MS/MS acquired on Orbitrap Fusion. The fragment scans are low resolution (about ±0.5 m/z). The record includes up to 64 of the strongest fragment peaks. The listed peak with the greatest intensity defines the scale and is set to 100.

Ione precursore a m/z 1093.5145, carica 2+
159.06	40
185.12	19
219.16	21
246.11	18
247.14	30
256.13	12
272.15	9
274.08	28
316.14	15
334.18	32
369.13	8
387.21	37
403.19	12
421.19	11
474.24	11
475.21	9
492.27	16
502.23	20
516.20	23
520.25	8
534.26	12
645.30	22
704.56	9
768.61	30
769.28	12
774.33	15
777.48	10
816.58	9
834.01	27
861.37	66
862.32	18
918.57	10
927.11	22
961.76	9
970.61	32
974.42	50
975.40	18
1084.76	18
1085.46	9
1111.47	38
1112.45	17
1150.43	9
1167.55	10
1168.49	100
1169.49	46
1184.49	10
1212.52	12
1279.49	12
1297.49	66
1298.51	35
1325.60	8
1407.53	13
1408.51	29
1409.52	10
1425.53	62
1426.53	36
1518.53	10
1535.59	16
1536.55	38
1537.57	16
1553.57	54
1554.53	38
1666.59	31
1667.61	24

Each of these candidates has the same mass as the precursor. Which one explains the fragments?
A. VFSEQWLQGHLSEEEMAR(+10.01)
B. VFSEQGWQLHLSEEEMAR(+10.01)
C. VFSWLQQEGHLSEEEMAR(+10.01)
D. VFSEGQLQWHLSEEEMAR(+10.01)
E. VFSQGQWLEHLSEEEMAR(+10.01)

C
The b and y ion matches total 19 for A, 17 for B, 23 for C, 21 for D and 17 for E.

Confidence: 99%
Identified fragments:
159.06: immonium W
185.12: y1
219.16: a2
247.14: b2
256.13: y2
316.14: b3-H2O
334.18: b3
369.13: y3-H2O
387.21: y3
492.27: a4
502.23: b4-H2O
516.20: y4
520.25: b4
645.30: y5
774.33: y6
777.48: y13 2+
834.01: y14 2+
861.37: y7
862.32: y7 iso1
927.11: y15 2+
970.61: y16 2+
974.42: y8
975.40: y8 iso1
1084.76: parent-H2O 2+
1085.46: parent-NH3 2+
1111.47: y9
1112.45: y9 iso1
1150.43: y10-H2O
1168.49: y10
1169.49: y10 iso1
1212.52: b10
1279.49: y11-H2O
1297.49: y11
1298.51: y11 iso1
1325.60: b11
1407.53: y12-H2O
1408.51: y12-NH3
1409.52: y12-NH3 iso1
1425.53: y12
1426.53: y12 iso1
1535.59: y13-H2O
1553.57: y13
1554.53: y13 iso1
1666.59: y14
1667.61: y14 iso1